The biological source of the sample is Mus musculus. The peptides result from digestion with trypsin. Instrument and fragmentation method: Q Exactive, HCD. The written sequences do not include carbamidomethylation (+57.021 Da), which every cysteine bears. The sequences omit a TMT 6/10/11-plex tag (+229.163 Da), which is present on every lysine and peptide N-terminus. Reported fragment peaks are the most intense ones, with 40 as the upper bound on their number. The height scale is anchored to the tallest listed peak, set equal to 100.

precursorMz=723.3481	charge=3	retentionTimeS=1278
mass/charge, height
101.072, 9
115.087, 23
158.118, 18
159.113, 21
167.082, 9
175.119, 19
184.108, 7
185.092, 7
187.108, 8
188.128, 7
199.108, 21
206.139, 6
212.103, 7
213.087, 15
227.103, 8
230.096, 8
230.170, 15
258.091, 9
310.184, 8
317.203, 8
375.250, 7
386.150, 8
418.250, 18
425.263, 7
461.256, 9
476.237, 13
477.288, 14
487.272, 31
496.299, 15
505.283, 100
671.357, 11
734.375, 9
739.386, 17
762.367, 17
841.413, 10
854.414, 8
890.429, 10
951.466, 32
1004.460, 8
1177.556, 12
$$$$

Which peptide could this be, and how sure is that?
{"STSPCQTPEPDNEAHIR": "confident"}

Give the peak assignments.
y_1 = 175.119, y_3 = 425.263, y_4 = 496.299, y_6 = 739.386, y_7 = 854.414, y_8 = 951.466, y_8^2 = 476.237, y_10 = 1177.556, b_1 = 317.203, b_2 = 418.250, b_3 = 505.283, b_5 = 762.367, b_6 = 890.429, b_3-H2O = 487.272, a_3 = 477.288, a_5 = 734.375, int SP-H2O = 167.082, int SP = 185.092, int TP = 199.108, int PD = 213.087, int PE = 227.103, int PC-CO = 230.096, int PC = 258.091, int PCQ = 386.150, immonium Q = 101.072, intact tag = 230.170

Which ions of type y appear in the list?
y1, y3, y4, y6, y7, y8 and y10.

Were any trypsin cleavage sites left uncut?
Missed cleavages: none.

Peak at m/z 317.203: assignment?
The m/z 317.203 peak is b_1, meaning the first residue (S), charge 1+.